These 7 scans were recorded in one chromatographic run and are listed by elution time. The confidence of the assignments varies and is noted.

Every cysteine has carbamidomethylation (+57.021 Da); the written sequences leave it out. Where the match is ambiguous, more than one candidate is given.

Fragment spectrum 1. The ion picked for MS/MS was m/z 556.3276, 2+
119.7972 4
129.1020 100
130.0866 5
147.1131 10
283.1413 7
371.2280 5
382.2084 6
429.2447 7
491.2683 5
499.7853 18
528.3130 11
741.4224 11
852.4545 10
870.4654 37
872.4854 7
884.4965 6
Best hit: unknown

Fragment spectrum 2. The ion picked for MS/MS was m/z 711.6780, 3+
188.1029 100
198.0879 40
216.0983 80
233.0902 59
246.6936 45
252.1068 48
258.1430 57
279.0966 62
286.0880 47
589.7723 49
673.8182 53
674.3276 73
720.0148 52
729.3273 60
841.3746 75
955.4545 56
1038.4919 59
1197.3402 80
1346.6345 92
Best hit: NTTDVKQPASHIYNNSSEK
P(correct): 0.60
Marked peaks: a2 (188.1029), y12 (1346.6345), b2 (216.0983), y7 (841.3746), y13-17^2 (729.3273), y2-18 (258.1430), y12^2 (673.8182), y10^2 (589.7723), b2-18 (198.0879)

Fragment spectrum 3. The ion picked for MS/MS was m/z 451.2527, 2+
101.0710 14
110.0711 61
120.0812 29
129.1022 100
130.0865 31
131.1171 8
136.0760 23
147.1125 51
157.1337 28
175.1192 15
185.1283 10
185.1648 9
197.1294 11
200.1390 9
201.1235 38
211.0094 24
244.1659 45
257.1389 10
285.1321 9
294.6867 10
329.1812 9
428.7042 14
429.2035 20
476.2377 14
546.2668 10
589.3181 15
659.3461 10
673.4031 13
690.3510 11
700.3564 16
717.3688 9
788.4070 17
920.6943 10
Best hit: unidentified

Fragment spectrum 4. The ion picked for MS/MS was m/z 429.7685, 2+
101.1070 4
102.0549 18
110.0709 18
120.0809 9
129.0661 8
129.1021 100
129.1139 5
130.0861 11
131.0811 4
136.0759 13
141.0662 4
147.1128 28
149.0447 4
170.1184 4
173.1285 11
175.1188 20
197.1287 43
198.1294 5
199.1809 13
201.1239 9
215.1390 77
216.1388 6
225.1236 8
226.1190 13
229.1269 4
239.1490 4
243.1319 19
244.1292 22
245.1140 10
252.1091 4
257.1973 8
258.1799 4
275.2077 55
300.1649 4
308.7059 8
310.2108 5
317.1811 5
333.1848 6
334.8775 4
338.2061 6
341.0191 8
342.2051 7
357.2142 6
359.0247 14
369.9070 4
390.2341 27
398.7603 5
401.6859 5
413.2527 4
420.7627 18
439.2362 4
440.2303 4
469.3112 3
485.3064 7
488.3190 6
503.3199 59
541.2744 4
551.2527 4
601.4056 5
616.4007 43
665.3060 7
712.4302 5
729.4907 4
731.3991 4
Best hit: ELILDKK
P(correct): 0.95
Modified residues: none
Error: +0.3 ppm
Intensity explained: 64%
Marked peaks: y1-18 (129.1021), a2 (215.1390), y4 (503.3199), y2 (275.2077), y5 (616.4007), y1 (147.1128), y3 (390.2341), int DK (244.1292), b2 (243.1319), prec-18^2 (420.7627), a1 (102.0549), y1-17 (130.0861), b2-18 (225.1236), y5^2 (308.7059), y2-18 (257.1973), int ILD (342.2051), y4-18 (485.3064), b3-18 (338.2061), int LDK (357.2142), b6 (712.4302), y6 (729.4907), y2-17 (258.1799), imm. K (101.1070), b4 (469.3112)

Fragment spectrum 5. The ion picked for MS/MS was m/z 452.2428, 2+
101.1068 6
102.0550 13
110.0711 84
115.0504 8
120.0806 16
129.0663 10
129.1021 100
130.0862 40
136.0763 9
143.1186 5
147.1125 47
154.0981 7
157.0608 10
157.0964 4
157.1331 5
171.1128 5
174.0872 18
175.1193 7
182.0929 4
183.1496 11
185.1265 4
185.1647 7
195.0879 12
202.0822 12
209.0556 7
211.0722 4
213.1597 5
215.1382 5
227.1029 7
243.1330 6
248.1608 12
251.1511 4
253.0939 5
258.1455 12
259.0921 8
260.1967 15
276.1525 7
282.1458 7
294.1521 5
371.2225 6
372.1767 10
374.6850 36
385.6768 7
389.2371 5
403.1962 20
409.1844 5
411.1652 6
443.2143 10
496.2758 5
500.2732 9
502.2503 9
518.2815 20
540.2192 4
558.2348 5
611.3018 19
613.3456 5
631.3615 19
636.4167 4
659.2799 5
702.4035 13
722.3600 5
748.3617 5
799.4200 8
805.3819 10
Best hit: NSALEEIK
P(correct): 0.95
Modified residues: none
Error: +0.1 ppm
Intensity explained: 42%
Marked peaks: y1-18 (129.1021), y1 (147.1125), y1-17 (130.0862), y4 (518.2815), y5 (631.3615), a2 (174.0872), y2 (260.1967), y6 (702.4035), imm. E (102.0550), b2 (202.0822), int ALEE (443.2143), int LEE (372.1767), y4-18 (500.2732), imm. K (101.1068), y3 (389.2371)

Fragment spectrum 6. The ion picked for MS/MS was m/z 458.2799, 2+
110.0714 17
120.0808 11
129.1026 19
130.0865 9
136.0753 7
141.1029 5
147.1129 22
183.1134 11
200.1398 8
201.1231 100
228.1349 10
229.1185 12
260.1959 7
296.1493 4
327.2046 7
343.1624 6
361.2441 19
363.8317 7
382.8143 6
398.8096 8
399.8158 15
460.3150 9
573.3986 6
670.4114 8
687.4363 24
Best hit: DLNLVTLK
P(correct): 0.95
Modified residues: none
Error: +1.7 ppm
Intensity explained: 74%
Marked peaks: a2 (201.1231), y6 (687.4363), y1 (147.1129), y1-18 (129.1026), y3 (361.2441), b2 (229.1185), int LN (228.1349), y4 (460.3150), y1-17 (130.0865), y6-17 (670.4114), int LN-28 (200.1398), y2 (260.1959), int NLV (327.2046), y5 (573.3986), b3 (343.1624)

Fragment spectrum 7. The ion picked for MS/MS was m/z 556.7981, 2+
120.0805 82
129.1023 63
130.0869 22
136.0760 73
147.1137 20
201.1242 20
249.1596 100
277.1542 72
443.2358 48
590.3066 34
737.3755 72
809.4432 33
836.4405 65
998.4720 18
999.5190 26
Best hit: IYVFFPNGR
P(correct): 0.95
Modified residues: none
Error: +0.2 ppm
Intensity explained: 76%
Marked peaks: a2 (249.1596), imm. F (120.0805), imm. Y (136.0760), b2 (277.1542), y6 (737.3755), y7 (836.4405), y4 (443.2358), y5 (590.3066), y8 (999.5190)

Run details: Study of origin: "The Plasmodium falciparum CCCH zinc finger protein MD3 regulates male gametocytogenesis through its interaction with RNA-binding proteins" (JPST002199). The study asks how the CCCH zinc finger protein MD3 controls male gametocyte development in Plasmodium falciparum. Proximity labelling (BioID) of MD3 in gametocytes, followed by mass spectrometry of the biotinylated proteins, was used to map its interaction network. Conditions of this sample: organism: Plasmodium falciparum. Proteins were digested with trypsin. Acquired with HCD fragmentation.